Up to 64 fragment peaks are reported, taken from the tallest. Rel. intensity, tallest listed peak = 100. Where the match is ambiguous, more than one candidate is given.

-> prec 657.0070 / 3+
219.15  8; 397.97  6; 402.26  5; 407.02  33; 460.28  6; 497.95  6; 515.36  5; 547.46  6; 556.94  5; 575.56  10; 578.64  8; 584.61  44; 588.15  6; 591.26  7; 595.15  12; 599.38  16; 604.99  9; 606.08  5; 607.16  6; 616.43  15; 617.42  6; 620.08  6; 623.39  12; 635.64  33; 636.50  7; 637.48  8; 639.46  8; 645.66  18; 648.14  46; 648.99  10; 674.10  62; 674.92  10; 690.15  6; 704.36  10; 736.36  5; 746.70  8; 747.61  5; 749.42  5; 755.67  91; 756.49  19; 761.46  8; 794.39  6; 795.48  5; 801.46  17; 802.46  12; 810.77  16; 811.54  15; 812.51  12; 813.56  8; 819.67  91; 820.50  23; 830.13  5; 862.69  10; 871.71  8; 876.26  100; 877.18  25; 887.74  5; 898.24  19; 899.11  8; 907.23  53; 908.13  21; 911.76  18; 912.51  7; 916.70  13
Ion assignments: b2 at 219.15, b10++ at 547.46, y16+++ at 584.61, y5 at 591.26, y11++ at 595.15, b11++ at 604.99, b5 at 623.39, y12++ at 645.66, y13++ at 674.10, b13++ at 690.15, y6 at 704.36, y14++ at 755.67, y7 at 761.46, y15++ at 819.67, y8 or y16++ at 876.26, y17++ or b17++ at 911.76
Sequences that fit: {"FAIQYGTGRVDGILSEDK": "very strong, 99%"}
PTMs: none | Calculated mass: 1967.9953 Da | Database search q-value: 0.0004 | Protein: Napsin-A (NAPSA, O96009) | Protein positions: 137-154 | Species: Homo sapiens | Precursor neutral mass: 1967.999 Da | Residues whose order the peaks leave open: F1-A2, G8-V10, L14-K18

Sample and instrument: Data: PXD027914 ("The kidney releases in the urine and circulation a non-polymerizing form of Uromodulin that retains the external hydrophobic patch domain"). The biological source of the sample is Homo sapiens. Experimental condition: method: Orbitrap Fusion Lumos, trypsin digest, CID. Digestion was done with trypsin. Fragmentation mode: CID. Fragment masses are of low resolution, good to about 0.5 m/z.